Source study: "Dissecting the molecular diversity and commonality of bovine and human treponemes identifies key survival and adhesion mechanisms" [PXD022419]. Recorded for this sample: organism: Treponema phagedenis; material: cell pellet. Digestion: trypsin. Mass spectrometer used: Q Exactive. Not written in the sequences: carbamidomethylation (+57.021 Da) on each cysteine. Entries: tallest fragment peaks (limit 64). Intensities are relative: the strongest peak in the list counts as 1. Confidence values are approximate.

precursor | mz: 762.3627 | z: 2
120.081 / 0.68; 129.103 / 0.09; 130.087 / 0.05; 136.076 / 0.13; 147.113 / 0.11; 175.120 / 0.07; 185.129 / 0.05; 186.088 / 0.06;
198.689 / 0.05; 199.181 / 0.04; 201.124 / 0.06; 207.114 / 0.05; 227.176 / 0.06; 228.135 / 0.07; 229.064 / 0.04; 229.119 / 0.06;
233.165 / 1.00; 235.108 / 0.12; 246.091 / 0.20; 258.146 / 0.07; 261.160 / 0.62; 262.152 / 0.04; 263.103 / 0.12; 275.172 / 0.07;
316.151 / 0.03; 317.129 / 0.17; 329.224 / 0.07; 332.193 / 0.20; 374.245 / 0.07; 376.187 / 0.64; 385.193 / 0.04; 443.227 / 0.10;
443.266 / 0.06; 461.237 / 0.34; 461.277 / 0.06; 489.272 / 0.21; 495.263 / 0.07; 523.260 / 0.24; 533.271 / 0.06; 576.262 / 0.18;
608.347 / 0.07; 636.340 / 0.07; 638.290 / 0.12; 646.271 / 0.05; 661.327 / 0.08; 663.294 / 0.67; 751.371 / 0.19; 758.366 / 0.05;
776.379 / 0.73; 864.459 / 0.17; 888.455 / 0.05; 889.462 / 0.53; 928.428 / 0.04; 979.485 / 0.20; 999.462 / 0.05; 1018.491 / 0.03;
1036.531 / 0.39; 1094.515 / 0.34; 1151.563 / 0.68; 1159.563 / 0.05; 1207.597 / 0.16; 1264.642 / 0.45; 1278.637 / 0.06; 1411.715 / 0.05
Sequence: MNALDDLIDNFSR
Posterior probability: 99%
Molecular formula: C64H102N18O23S | Monoisotopic mass: 1522.7086 Da | Matched intensity: 28% | Bonds covered: 10 of 12 | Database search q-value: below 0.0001 | Protein match: Recombination protein RecR (recR, A0A0B7GYQ1) | Neutral mass: 1522.711 Da
Marked peaks: 120.081 (Imm-F), 376.187 (y6²⁺), 1094.515 (y9), 523.260 (y4), 246.091 (b2), 979.485 (y8), 751.371 (y6), 864.459 (y7), 317.129 (b3), 1207.597 (y10), 638.290 (y5), 175.120 (y1), 1278.637 (y11), 229.064 (b2-NH3), 262.152 (y2)
Likely also present: IFIDFLLSDEGQK (2+), giving 147.113 (y1), 261.160 (b2), 275.172 (y2), 332.193 (y3), 374.245 (b3), 461.237 (y4), 489.272 (b4), 576.262 (y5), 636.340 (b5), 663.294 (y6), 776.379 (y7), 889.462 (y8), 1036.531 (y9), 1151.563 (y10), 1264.642 (y11), 1411.715 (y12)